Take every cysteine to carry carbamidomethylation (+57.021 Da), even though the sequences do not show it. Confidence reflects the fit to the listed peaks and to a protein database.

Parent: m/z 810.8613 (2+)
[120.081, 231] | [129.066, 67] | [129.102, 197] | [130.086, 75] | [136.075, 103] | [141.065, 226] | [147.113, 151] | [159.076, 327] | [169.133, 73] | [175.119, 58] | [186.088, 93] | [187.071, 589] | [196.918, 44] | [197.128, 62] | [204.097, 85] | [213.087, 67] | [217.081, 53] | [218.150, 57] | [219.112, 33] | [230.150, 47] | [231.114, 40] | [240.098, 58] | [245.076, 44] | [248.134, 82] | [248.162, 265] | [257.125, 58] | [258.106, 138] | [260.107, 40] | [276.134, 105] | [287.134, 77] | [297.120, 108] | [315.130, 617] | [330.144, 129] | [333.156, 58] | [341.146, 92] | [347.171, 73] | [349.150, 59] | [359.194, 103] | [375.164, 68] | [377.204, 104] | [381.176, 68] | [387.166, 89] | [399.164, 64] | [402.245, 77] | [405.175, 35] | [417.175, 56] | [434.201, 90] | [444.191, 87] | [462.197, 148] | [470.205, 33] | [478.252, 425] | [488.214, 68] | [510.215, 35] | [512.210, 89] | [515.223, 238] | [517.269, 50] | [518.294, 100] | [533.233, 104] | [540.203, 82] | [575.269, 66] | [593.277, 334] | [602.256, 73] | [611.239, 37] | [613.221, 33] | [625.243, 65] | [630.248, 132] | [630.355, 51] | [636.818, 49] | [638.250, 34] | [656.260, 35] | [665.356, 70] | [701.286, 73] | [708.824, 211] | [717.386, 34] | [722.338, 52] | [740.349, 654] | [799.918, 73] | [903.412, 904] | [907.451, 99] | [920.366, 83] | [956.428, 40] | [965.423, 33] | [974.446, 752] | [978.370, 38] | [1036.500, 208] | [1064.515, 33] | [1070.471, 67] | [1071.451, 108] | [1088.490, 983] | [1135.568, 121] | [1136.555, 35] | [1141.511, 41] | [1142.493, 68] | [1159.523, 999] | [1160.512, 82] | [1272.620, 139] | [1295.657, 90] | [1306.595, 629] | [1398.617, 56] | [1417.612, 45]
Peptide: GEQFANAYFDTETK - almost certain, 99%
Mods: none | Formula: C72H101N17O26 | Calculated monoisotopic mass: 1619.7104 Da | Precursor mass error: -1.4 ppm | Explained intensity: 75% | Backbone bonds with an ion: 12 of 13 | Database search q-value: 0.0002 | Taxon: Sordaria macrospora | Measured neutral mass: 1619.708 Da
Peak identities:
  1159.523 y10
  1088.490 y9
  903.412 y7
  974.446 y8
  740.349 y6
  1306.595 y11
  315.130 b3
  187.071 b2
  478.252 y4
  593.277 y5
  159.076 a2
  248.162 y2
  515.223 b5-H2O
  120.081 Imm-F
  708.824 y12-H2O(2+)
  129.102 y1-H2O
  147.113 y1
  462.197 b4
  630.248 b6-NH3
  1071.451 y9-NH3
  297.120 b3-H2O
  276.134 int. QF
  377.204 y3
  533.233 b5
  359.194 y3-H2O
  136.075 Imm-Y
  186.088 int. AN
  434.201 a4
  387.166 int. EQF-H2O
  444.191 b4-H2O
  287.134 a3
  130.086 y1-NH3
  701.286 b7-NH3
  347.171 int. QFA
  1142.493 y10-NH3
  1070.471 y9-H2O
  575.269 y5-H2O
  349.150 int. NAY
  257.125 int. ANA
  333.156 int. FAN
  217.081 int. DT
  722.338 y6-H2O
  230.150 y2-H2O
  1417.612 y12-NH3
  1141.511 y10-H2O
  956.428 y8-H2O
  405.175 int. EQF
  219.112 int. FA

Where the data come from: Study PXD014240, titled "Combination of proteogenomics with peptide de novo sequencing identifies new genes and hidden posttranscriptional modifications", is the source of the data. The specimen is from Sordaria macrospora. Sample details: strain: R19027 (wild type); genotype: wild type; genome: PRJNA391581; material: mycelium; time: 7 days; medium: BMM liquid medium; method: trypsin digestion, pH 8. The peptides result from digestion with trypsin.